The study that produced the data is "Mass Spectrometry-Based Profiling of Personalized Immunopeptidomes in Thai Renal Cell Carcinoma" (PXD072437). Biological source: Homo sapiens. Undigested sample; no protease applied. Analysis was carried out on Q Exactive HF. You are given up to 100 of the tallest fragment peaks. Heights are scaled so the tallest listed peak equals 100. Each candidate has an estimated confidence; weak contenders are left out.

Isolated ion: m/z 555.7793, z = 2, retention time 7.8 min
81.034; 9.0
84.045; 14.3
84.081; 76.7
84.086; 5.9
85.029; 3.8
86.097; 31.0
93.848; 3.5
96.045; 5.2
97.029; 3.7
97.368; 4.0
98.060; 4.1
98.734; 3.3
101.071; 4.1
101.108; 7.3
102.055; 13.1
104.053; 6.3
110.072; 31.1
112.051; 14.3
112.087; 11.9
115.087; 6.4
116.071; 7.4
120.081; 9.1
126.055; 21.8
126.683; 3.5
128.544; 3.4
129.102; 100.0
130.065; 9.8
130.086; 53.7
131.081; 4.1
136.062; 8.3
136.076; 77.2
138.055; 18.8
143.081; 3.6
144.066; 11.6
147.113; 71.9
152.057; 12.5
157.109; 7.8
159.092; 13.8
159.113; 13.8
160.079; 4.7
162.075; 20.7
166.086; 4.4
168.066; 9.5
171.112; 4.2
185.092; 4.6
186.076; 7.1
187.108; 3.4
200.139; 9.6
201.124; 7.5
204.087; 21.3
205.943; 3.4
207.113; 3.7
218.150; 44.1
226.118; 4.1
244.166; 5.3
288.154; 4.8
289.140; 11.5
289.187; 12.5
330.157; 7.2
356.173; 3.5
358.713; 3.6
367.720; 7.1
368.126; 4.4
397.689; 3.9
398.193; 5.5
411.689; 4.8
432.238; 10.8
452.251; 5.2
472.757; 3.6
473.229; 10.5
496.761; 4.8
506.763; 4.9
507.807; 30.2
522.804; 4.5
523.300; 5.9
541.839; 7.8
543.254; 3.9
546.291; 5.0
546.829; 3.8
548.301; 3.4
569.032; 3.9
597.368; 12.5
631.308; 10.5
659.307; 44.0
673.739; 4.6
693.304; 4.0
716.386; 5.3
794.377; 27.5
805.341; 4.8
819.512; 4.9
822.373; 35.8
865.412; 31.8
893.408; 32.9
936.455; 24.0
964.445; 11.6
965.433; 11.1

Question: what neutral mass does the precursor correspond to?
That works out to 1109.544 Da: (m/z − 1.00728) × 2.

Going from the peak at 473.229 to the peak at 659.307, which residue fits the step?
The gap equals 186.078 and corresponds to tryptophan (W), which has a residue mass of 186.079.

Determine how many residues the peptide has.
The peptide is 9 residues long.

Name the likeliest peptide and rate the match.
RQMGWYAAK
Conf.: 0.98

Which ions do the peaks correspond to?
- immonium Q-NH3, 84.045
- immonium K-NH3, 84.081
- immonium Q, 101.071
- immonium K, 101.108
- immonium M, 104.053
- immonium R-NH3, 112.087
- y1-H2O+, 129.102
- y1-NH3+, 130.086
- immonium Y, 136.076
- y1+, 147.113
- immonium W, 159.092
- y2-H2O+, 200.139
- y2-NH3+, 201.124
- y2+, 218.150
- y3+, 289.187
- b5++, 330.157
- b3-H2O+, 398.193
- b6++, 411.689
- y4+, 452.251
- b4+, 473.229
- b5+, 659.307
- a6+, 794.377
- b6-NH3+, 805.341
- b6+, 822.373
- a7+, 865.412
- b7+, 893.408
- a8+, 936.455
- b8+, 964.445